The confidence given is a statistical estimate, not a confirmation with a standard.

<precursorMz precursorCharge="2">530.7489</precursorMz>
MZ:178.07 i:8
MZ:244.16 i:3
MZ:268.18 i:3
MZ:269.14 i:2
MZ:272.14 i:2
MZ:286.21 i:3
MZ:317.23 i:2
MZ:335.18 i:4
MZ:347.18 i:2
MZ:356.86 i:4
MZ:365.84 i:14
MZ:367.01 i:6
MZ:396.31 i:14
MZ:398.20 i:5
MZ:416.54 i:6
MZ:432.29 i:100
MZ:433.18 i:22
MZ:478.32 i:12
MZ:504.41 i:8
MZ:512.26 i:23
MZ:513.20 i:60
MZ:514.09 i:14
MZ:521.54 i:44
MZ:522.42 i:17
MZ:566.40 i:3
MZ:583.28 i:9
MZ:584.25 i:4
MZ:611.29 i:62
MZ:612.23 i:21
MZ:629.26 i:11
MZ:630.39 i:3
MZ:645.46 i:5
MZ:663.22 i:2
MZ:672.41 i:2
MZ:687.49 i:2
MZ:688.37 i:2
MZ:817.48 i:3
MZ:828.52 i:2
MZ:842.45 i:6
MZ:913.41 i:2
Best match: END(+57.02)NVPSTK
Chance of being right: 90%
Calculated monoisotopic mass: 1059.4833 Da
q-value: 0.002
Protein's organism: Saccharomyces cerevisiae
Measured neutral mass: 1059.483 Da
Residues the ladder does not order: E1-N2, N4-V5, S7-K9
What each peak is:
ion	m/z
b2	244.16
y3-H2O	317.23
y3	335.18
b3-H2O	398.20
y4	432.29
y4 13C	433.18
b4-H2O	512.26
b4-NH3	513.20
b4-NH3 13C	514.09
parent-H2O++	521.54
b5-H2O	611.29
b5	629.26
b5 13C	630.39
y6	645.46
y7	817.48

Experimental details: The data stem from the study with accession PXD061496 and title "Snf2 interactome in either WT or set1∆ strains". Material from Saccharomyces cerevisiae was analysed. Conditions of this sample: material: Snf2-GFP affinity purification; extract: GFP nanobody pull-down, in-gel trypsin digest. Digest: trypsin. Acquired on Orbitrap Fusion. MS2 resolution: low (0.5 m/z tolerance).